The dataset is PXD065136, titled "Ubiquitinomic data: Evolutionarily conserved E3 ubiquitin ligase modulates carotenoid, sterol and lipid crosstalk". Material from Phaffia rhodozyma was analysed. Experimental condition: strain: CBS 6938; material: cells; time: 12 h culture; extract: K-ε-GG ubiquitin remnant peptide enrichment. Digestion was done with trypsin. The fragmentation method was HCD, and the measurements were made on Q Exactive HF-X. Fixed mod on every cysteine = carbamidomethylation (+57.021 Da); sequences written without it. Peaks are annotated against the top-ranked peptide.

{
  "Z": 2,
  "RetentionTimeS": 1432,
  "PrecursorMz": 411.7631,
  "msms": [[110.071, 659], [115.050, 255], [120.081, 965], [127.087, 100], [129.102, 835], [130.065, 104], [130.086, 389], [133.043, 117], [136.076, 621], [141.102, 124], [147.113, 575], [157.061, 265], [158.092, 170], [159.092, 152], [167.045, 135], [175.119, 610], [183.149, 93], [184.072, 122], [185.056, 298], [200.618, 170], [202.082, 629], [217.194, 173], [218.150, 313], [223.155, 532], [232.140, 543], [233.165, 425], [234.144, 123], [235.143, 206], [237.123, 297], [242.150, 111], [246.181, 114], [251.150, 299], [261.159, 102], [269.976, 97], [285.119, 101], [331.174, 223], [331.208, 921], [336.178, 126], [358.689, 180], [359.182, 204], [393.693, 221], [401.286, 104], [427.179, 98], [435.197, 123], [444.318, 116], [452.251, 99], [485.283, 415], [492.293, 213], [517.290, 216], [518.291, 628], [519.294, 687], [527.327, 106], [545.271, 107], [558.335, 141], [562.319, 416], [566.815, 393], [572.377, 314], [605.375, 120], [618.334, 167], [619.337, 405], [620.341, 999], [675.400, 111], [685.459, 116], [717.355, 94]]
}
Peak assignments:
y1 +K	147.11
y2 +A	218.15
y6	572.38
y7 +I	685.46
b2 +HI	251.15
b5 +IGA	492.29
b6 +L	605.38
y1-H2O	129.10
y1-NH3	130.09
a2	223.16
imm. H	110.07
Proposed peptide: HIIGALAK 0.99
Theoretical neutral mass: 821.5123 Da; Error: -0.8 ppm; Bond coverage: 5 of 7; Protein: Atp-nad kinase (A0A0F7SIB7); Location: 790-797; Organism: Phaffia rhodozyma; Residues the ladder does not order: I3-A5